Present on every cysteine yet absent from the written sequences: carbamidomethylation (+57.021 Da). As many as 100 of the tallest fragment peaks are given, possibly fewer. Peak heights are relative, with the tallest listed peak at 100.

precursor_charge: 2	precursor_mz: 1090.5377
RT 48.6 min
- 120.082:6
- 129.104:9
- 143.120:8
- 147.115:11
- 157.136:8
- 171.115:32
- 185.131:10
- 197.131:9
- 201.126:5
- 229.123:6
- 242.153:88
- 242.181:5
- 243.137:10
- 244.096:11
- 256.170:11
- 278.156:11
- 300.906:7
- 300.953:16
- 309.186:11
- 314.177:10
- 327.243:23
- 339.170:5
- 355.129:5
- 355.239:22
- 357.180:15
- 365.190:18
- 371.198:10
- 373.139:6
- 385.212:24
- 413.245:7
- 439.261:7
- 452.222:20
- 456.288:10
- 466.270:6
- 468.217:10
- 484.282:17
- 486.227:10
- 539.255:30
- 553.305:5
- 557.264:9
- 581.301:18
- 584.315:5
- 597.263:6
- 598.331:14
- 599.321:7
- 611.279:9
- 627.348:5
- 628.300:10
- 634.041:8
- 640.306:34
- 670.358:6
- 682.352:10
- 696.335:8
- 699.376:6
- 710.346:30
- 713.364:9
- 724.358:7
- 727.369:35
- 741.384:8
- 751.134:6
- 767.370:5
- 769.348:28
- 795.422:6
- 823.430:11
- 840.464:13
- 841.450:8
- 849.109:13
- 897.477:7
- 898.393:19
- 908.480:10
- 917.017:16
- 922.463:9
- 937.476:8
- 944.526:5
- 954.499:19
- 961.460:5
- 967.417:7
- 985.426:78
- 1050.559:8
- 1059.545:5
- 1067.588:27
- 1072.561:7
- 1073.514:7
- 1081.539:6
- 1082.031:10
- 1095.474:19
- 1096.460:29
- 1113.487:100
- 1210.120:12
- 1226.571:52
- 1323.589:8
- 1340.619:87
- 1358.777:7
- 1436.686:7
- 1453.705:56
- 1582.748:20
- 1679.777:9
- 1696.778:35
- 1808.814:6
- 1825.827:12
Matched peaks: y(1) (147.115), y(2) (278.156), y(3) (365.190), y(4) (452.222), y(5) (539.255), y(6) (640.306), y(7) (769.348), y(8) (898.393), y(9) (985.426), y(10) (1113.487), y(11) (1226.571), y(12) (1340.619), y(13) (1453.705), y(14) (1582.748), y(15) (1696.778), y(16) (1825.827), b(2) (171.115), b(3) (242.153), b(4) (355.239), b(5) (484.282), b(6) (598.331), b(7) (727.369), b(8) (840.464), b(9) (954.499), b(10) (1067.588), y(1)-H2O (129.104), y(9)-H2O (967.417), y(10)-H2O (1095.474), y(10)-NH3 (1096.460), y(12)-NH3 (1323.589), y(13)-NH3 (1436.686), y(15)-NH3 (1679.777), y(16)-NH3 (1808.814), y(17)-NH3 2+ (961.460), b(5)-H2O (466.270), b(6)-NH3 (581.301), b(7)-NH3 (710.346), b(8)-NH3 (823.430), b(9)-NH3 (937.476), b(10)-NH3 (1050.559), a(2) (143.120), a(4) (327.243), a(5) (456.288), a(7) (699.376), precursor-H2O 2+ (1081.539), precursor-NH3 2+ (1082.031), int(AL-CO) (157.136), int(AL) (185.131), int(LE) (243.137), int(EN) (244.096), int(AAL) (256.170), int(ALE) (314.177), int(LEN-H2O) (339.170), int(ENE-H2O) (355.129), int(LEN) (357.180), int(ENE) (373.139), int(AALE) (385.212), int(LENE) (486.227)
ID: VAALENELNIQSEETSSSMK
P(correct): 0.99
Formula: C89H150N24O37S; Calculated monoisotopic mass: 2179.0314 Da; Error: +13.5 ppm; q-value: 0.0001; Taxon: Carnobacterium maltaromaticum; Residues the ladder does not order: V1-A2

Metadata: The sample: material: bacterial cells; medium: meat simulation medium; time: exponential growth phase. Digestion of the proteins employed trypsin. Instrument and fragmentation method: Q Exactive HF-X, HCD.